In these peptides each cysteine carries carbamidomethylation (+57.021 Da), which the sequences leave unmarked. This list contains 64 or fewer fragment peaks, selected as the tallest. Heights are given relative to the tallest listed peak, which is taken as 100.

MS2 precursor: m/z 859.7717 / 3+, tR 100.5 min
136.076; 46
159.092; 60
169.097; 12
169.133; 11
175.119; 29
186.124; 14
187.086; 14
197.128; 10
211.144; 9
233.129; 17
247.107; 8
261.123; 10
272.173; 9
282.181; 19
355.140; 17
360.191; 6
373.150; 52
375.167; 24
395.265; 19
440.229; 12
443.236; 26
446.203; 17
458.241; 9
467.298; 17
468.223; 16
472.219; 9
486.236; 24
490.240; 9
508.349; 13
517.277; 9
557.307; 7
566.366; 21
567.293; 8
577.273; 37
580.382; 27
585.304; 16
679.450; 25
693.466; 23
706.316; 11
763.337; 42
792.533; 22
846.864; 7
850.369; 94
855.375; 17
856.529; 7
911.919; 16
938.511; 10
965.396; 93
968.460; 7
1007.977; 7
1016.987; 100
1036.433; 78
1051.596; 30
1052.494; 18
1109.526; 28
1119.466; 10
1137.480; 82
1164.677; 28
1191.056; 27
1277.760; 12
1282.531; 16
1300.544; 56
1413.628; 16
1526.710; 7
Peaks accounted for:
- y1, 175.119
- y3, 490.240
- y4, 577.273
- y5, 706.316
- y6, 763.337
- y7, 850.369
- y8, 965.396
- y9, 1036.433
- y10, 1137.480
- y11, 1300.544
- y12, 1413.628
- y13, 1526.710
- b3, 373.150
- b4, 486.236
- b5, 585.304
- b9, 938.511
- b10, 1051.596
- b11, 1164.677
- b12, 1277.760
- y10-H2O, 1119.466
- y11-H2O, 1282.531
- b3-H2O, 355.140
- b4-H2O, 468.223
- b5-H2O, 567.293
- a4, 458.241
- a5, 557.307
- int. PA, 169.097
- int. GK, 186.124
- int. PAI, 282.181
- int. PAIL, 395.265
- int. PAILL, 508.349
- imm. Y, 136.076
- imm. W, 159.092
Candidates:
1. EGWIVGKPAILLYTADSGESWER [99%]
Explained intensity: 64%
Bond coverage: 16 of 22
Protein's organism: Cajanus cajan
Observed mass: 2576.293 Da
Stretches of unproven order: E1-W3, G6-A9, W21-E22

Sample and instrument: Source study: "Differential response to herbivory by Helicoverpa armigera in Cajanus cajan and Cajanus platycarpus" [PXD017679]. Source species: Cajanus cajan. Recorded for this sample: material: leaf. Enzymatic digestion was performed using trypsin. Instrument = Q Exactive HF.